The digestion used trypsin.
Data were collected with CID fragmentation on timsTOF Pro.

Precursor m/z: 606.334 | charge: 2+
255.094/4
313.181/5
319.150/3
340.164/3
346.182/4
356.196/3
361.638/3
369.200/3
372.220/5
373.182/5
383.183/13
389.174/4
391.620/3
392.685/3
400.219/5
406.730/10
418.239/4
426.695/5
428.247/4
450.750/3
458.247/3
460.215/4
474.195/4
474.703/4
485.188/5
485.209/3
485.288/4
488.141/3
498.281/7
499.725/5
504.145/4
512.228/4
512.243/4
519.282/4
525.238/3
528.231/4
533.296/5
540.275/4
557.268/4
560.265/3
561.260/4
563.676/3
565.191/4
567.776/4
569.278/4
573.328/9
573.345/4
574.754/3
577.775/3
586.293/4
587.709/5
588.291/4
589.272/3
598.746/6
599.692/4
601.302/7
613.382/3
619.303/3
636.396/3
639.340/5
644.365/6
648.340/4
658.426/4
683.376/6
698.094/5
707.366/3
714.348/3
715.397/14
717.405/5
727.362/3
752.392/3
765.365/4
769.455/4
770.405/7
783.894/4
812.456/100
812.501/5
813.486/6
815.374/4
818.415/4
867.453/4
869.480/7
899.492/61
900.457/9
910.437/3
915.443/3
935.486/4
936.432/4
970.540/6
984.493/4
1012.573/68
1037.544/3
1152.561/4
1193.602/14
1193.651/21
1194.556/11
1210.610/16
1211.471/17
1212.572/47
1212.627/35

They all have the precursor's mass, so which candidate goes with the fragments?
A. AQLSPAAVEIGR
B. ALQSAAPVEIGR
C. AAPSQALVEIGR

Candidate A. Looking at matched b and y ions, we get 12 for A, 9 for B and 4 for C.

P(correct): 99%
Assignments: b3 (313.181) | a4 (372.220) | b4-NH3 (383.183) | b4 (400.219) | y8^2 (406.730) | y10-NH3^2 (498.281) | y5 (573.328) | b7 (639.340) | y6 (644.365) | y7 (715.397) | y8 (812.456) | b9 (867.453) | y9 (899.492) | y10 (1012.573) | b11 (1037.544)